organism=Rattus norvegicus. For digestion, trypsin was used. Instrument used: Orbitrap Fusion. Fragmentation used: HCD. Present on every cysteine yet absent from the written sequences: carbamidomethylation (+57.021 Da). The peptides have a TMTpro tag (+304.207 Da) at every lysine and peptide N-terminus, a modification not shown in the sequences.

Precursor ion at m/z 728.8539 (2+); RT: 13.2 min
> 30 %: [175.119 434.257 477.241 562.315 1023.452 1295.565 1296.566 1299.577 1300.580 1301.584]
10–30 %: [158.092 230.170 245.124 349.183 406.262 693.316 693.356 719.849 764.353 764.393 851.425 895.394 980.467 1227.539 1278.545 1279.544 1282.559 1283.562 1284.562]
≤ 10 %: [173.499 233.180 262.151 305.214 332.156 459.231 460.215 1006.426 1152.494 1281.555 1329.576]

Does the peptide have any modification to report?
No, none.

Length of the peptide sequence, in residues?
Residues: 10.

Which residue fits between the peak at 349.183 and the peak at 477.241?
The spacing comes out at 128.058. That corresponds to glutamine (Q), residue mass 128.059.

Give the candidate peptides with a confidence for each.
EQMASEQSSR [99%]

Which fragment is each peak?
158.092 y1-17, 175.119 y1, 245.124 y2-17, 262.151 y2, 305.214 intact tag, 332.156 y3-17, 349.183 y3, 406.262 a1, 434.257 b1, 459.231 y4-18, 460.215 y4-17, 477.241 y4, 562.315 b2, 693.316 y6, 693.356 b3, 719.849 precursor-18(2+), 764.353 y7, 764.393 b4, 851.425 b5, 895.394 y8, 980.467 b6, 1006.426 y9-17, 1023.452 y9

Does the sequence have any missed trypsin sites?
It has none.

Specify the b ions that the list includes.
b1, b2, b3, b4, b5 and b6.